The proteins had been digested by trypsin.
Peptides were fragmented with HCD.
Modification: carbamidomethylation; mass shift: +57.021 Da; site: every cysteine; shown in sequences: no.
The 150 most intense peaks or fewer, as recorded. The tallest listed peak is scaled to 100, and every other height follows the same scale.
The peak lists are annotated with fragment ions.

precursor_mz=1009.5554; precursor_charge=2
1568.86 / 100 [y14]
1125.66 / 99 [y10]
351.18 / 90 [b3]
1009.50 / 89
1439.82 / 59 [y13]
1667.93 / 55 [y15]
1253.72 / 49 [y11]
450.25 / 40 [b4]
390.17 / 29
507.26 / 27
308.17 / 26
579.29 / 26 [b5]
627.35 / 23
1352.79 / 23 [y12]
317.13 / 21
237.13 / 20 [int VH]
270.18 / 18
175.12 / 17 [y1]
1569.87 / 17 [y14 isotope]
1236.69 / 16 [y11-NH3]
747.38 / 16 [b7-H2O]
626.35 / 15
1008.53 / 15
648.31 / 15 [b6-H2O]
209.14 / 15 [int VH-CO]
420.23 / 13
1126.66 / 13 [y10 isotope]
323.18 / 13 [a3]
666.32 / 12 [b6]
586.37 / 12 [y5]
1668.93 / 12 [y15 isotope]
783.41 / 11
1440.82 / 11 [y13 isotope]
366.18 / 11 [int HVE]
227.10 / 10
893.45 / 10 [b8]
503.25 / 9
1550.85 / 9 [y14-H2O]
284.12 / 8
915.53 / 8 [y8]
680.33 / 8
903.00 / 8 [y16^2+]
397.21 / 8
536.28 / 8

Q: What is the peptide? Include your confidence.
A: (carb)-AVHVESVQPLSLENLALR (very strong)

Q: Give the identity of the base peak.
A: It is y14 at m/z 1568.86: the last 14 residues (ESVQPLSLENLALR), charge 1+.